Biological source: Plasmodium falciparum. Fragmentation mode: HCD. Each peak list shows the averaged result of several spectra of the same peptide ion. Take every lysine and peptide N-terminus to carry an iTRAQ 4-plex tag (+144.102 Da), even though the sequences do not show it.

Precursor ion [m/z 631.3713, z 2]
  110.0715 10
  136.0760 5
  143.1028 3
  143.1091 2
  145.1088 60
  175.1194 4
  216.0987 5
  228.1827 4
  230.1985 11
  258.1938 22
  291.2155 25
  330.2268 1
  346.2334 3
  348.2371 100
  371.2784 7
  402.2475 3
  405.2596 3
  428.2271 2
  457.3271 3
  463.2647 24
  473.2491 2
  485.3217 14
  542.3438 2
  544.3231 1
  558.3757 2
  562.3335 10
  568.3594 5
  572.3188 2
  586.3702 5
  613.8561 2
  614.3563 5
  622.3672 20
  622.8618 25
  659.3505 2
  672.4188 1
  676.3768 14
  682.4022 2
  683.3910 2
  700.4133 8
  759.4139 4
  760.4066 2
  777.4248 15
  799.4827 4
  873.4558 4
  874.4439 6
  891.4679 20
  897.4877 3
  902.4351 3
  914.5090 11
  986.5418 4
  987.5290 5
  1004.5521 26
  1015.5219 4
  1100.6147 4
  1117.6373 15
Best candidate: ILNTNVDGK
Match confidence: 99%
Modified residues: only the fixed ones; Elemental formula: C49[13C]6H96N14[15N]2O17; Monoisotopic mass: 1260.7281 Da; Explained intensity: 86%; Bond coverage: 8 of 8
Annotation:
  110.0715 10 "?"
  136.0760 5 "?"
  143.1028 3 "?"
  143.1091 2 "?"
  145.1088 60 "cleaved tag"
  175.1194 4 "?"
  216.0987 5 "internal NT"
  228.1827 4 "?"
  230.1985 11 "a1"
  258.1938 22 "b1"
  291.2155 25 "y1"
  330.2268 1 "y2-H2O"
  346.2334 3 "?"
  348.2371 100 "y2"
  371.2784 7 "b2"
  402.2475 3 "?"
  405.2596 3 "?"
  428.2271 2 "?"
  457.3271 3 "a3"
  463.2647 24 "y3"
  473.2491 2 "?"
  485.3217 14 "b3"
  542.3438 2 "?"
  544.3231 1 "y4-H2O"
  558.3757 2 "a4"
  562.3335 10 "y4"
  568.3594 5 "b4-H2O"
  572.3188 2 "?"
  586.3702 5 "b4"
  613.8561 2 "?"
  614.3563 5 "?"
  622.3672 20 "p-H2O++"
  622.8618 25 "p-NH3++"
  659.3505 2 "y5-NH3"
  672.4188 1 "a5"
  676.3768 14 "y5"
  682.4022 2 "b5-H2O"
  683.3910 2 "b5-NH3"
  700.4133 8 "b5"
  759.4139 4 "y6-H2O"
  760.4066 2 "y6-H2O isotope"
  777.4248 15 "y6"
  799.4827 4 "b6"
  873.4558 4 "y7-H2O"
  874.4439 6 "y7-NH3"
  891.4679 20 "y7"
  897.4877 3 "b7-NH3"
  902.4351 3 "?"
  914.5090 11 "b7"
  986.5418 4 "y8-H2O"
  987.5290 5 "y8-NH3"
  1004.5521 26 "y8"
  1015.5219 4 "?"
  1100.6147 4 "?"
  1117.6373 15 "?"